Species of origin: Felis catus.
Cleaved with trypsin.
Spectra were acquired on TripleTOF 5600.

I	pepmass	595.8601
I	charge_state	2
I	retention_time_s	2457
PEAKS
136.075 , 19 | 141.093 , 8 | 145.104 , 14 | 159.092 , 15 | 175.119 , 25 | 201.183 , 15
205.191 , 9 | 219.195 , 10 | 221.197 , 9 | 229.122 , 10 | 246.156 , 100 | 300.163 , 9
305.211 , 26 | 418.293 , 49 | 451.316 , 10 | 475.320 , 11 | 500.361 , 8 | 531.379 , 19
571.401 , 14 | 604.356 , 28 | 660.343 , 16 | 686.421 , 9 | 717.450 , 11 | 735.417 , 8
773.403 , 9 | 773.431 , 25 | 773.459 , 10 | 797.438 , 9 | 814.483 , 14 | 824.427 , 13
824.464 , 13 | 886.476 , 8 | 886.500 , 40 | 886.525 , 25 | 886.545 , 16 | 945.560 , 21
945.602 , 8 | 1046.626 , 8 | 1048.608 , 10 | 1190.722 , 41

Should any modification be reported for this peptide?
Yes, the peptide bears an iTRAQ 8-plex tag on the N-terminus.

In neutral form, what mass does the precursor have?
1189.706 Da, the result of (m/z minus 1.00728) times 2.

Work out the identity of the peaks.
175.119 (y1); 246.156 (y2); 660.343 (y5); 773.431 (y6); 418.293 (b1); 531.379 (b2); 717.450 (b3); 945.560 (b5); 229.122 (y4-NH3++); 1190.722 (prec); 159.092 (Imm-W); 305.211 (cleaved tag)

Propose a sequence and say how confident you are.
{"(itraq8)-ILWIDAR": "fairly confident, 95%"}

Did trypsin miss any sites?
Missed sites: 0.